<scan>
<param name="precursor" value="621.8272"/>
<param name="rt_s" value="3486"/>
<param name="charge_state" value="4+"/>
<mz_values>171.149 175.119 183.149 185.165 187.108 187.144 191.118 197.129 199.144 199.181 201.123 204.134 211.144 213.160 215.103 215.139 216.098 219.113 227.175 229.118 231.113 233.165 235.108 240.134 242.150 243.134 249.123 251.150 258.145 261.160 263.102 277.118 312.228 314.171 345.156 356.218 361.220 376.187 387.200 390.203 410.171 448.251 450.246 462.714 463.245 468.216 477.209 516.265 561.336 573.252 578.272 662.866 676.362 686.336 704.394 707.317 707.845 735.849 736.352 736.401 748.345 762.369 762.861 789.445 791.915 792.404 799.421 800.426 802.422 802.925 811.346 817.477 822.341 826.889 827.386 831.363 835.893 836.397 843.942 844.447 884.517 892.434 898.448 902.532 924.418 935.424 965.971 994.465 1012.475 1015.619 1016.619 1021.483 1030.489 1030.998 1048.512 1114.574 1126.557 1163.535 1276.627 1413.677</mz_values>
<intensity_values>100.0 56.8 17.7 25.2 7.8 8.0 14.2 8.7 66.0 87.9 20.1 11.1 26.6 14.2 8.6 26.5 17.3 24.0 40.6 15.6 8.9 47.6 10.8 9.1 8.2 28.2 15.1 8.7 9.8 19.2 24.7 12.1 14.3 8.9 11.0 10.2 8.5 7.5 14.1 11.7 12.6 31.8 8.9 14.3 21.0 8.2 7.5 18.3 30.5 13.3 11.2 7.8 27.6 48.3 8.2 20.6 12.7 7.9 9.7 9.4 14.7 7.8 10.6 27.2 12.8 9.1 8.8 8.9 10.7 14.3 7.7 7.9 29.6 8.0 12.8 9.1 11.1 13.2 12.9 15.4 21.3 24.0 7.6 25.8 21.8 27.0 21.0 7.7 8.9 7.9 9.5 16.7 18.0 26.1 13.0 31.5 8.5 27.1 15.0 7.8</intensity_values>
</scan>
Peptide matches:
1) VVLIEFLEQHLDILDEDC(cam)KR (almost certain, 99%)
Modifications: carbamidomethylation on C18; Elemental formula: C110H178N28O35S; Monoisotopic mass: 2483.2730 Da; Share of listed intensity explained: 34%; Bond coverage: 16 of 19; From protein: Histidine--tRNA ligase (hisS, B6EGY8); Protein positions: 181-200; Taxon: Aliivibrio salmonicida; Neutral mass: 2483.280 Da; Order not shown by the fragments: E8-Q9, C18-K19
Fragment assignments: y1 at 175.119, y3 at 463.245, y4 at 578.272, y5 at 707.317, y6 at 822.341, y7 at 935.424, y7^2 at 468.216, y8 at 1048.512, y9 at 1163.535, y10 at 1276.627, y11 at 1413.677, y13^2 at 835.893, y14^2 at 892.434, y15^2 at 965.971, y16^2 at 1030.489, b2 at 199.144, b3 at 312.228, y5-H2O^2 at 345.156, y12-H2O^2 at 762.369, y12-NH3^2 at 762.861, y13-H2O^2 at 826.889, y13-NH3^2 at 827.386, y16-H2O^2 at 1021.483, a2 at 171.149, internal LIE at 356.218, internal IEF at 390.203, y13^2 13C at 836.397, y16^2 13C at 1030.998
Probably co-isolated: KEAEDLLSQFGDHLILDLSSVR/4 at m/z 622.08, with b2 at 258.145, y3 at 361.220, y4 at 448.251, y5 at 561.336, b5 at 573.252, y6 at 676.362, b6 at 686.336, y7 at 789.445, b7 at 799.421, y8 at 902.532, y9 at 1015.619

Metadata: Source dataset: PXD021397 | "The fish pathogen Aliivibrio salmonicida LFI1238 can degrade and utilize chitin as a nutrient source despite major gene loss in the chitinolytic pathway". Sample origin: Aliivibrio salmonicida LFI1238. Proteolytic enzyme: trypsin. MS2 spectra: HCD, acquired on Q Exactive.